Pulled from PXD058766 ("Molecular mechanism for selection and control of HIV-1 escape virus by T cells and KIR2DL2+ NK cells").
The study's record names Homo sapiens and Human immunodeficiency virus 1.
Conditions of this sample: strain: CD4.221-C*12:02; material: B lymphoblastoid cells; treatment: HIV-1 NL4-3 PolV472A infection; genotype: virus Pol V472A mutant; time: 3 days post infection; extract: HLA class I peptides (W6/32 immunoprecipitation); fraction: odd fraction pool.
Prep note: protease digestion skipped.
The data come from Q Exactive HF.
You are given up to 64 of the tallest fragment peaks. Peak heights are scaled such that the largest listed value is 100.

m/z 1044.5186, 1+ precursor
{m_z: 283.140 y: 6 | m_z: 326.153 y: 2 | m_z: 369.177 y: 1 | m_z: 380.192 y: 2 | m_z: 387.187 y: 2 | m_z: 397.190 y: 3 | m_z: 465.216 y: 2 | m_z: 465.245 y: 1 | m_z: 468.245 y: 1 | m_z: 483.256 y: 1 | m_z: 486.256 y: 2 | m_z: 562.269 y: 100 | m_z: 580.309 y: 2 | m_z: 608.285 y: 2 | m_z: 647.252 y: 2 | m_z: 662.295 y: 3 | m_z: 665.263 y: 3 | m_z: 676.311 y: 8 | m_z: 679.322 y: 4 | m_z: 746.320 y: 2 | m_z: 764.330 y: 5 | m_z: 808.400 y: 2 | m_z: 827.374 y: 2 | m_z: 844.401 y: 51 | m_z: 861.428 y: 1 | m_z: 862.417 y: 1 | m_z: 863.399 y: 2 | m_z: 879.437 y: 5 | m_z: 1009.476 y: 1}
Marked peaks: y4 465.216 | y5 562.269 | y6 676.311 | y8 844.401 | b5 483.256 | b6 580.309 | b8 808.400 | b9 879.437 | y8-NH3 827.374 | b5-H2O 465.245 | b9-H2O 861.428 | b9-NH3 862.417 | internal PAN 283.140 | internal PPM 326.153 | internal PANP 380.192 | internal PPMA 397.190 | internal PANPPM 608.285
Hits:
- SIPANPPMAF, 0.99
Formula: C48H73N11O13S | Cleavages seen: 6 of 9 | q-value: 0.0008 | Source protein: Muscleblind-like protein 3 (MBNL3, Q9NUK0) | Neutral mass: 1043.511 Da